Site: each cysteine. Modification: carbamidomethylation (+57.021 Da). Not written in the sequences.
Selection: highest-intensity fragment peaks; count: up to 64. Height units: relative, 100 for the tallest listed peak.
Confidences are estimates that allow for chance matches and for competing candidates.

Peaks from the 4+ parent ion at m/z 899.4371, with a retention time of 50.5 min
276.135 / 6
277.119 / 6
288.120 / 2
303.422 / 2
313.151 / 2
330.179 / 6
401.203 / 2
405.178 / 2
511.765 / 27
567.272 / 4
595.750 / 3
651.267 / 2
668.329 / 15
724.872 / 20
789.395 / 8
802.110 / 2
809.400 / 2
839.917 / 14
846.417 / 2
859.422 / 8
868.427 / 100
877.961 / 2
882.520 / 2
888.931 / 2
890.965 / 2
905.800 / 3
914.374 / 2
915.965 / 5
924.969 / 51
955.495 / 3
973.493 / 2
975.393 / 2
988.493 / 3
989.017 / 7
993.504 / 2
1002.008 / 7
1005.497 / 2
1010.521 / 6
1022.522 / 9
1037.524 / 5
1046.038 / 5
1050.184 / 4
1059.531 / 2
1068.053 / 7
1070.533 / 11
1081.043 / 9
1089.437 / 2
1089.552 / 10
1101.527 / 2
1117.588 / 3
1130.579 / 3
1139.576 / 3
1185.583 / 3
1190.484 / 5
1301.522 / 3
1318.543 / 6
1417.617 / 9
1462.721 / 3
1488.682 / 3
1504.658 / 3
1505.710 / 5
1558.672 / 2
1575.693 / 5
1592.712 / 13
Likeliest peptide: GAFENDGFHNTQVSAK(carb)IGTELPTDGRLEFNMR [0.90]
Explained intensity: 80% | Backbone bonds with an ion: 18 of 31 | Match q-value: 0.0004 | Protein: Putative Vitamin B12 transporter BtuB (NITINOP_2550, A0A0S4L0I7) | Position in protein: 223-254 | Measured neutral mass: 3593.719 Da | Order not shown by the fragments: G1-F3, N5-H9, P22-D24, G25-R26, L27-E28, F29-R32
Assignments: 276.135 b3+, 277.119 int(FE), 288.120 int(GTE), 330.179 int(SAK(carb)), 401.203 int(IGTE), 405.178 b4+, 511.765 y8++, 567.272 y4+, 595.750 b11++, 651.267 b12-NH3++, 668.329 y11++, 724.872 y12++, 789.395 y13++, 809.400 y6+, 839.917 y14++, 859.422 y15-H2O++, 868.427 y15++, 915.965 y16-H2O++, 924.969 y16++, 975.393 b9+, 1002.008 y17-NH3++, 1005.497 y8-NH3+, 1010.521 y17++, 1022.522 y8+, 1037.524 y18-NH3++, 1046.038 y18++, 1081.043 y19-NH3++, 1089.437 b10+, 1089.552 y19++, 1130.579 y20-NH3++, 1190.484 b11+, 1301.522 b12-NH3+, 1318.543 b12+, 1417.617 b13+, 1504.658 b14+, 1505.710 b28-H2O++, 1558.672 b15-NH3+, 1575.693 b15+

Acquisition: Taxon: Candidatus Nitrospira inopinata. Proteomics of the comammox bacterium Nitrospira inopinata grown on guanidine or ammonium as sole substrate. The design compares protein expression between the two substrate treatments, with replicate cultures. Digested with trypsin. Instrument used: Q Exactive HF. Fragmentation used: HCD.